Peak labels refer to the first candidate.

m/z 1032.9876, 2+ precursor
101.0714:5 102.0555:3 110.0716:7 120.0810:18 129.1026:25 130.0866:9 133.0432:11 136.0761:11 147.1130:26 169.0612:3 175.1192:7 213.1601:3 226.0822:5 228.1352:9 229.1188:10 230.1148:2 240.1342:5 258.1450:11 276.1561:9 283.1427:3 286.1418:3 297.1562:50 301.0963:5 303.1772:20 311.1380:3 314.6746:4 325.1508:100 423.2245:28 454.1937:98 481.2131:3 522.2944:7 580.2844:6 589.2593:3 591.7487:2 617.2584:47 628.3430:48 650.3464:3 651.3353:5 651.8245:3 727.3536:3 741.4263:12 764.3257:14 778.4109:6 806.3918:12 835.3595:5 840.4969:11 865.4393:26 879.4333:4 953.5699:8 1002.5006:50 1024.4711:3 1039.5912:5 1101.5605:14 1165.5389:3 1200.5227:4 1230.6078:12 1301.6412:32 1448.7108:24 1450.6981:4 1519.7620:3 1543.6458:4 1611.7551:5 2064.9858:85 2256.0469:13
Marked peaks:
  147.1130 y1
  276.1561 y2
  423.2245 y3
  522.2944 y4
  650.3464 y5
  778.4109 y6
  865.4393 y7
  1002.5006 y8
  1101.5605 y9
  1230.6078 y10
  1301.6412 y11
  651.3353 y11^2+
  1448.7108 y12
  1611.7551 y13
  806.3918 y13^2+
  169.0612 b2
  226.0822 b3
  325.1508 b4
  454.1937 b5
  617.2584 b6
  764.3257 b7
  835.3595 b8
  1200.5227 b11
  129.1026 y1-18
  130.0866 y1-17
  258.1450 y2-18
  297.1562 a4
  589.2593 a6
  1024.4711 p-17^2+
  228.1352 internal-QV
  229.1188 internal-VE
  283.1427 internal-YF-28
  286.1418 internal-GVE
  311.1380 internal-YF
  481.2131 internal-HSQQ
  101.0714 imm. Q
  102.0555 imm. E
  110.0716 imm. H
  120.0810 imm. F
  136.0761 imm. Y
Peptide: AN[-17.0265]GVEYFAEVHSQQVFEK
Reliability: leaning, 70%
Precursor neutral mass: 2063.961 Da

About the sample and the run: The sample was sourced from Trypanosoma brucei. The sample: material: cells; time: bloodstream form. The digestion used trypsin. Instrument: Q Exactive. Peaks come from MaxQuant's processed lists, in which most multiply charged fragments are given as 1+.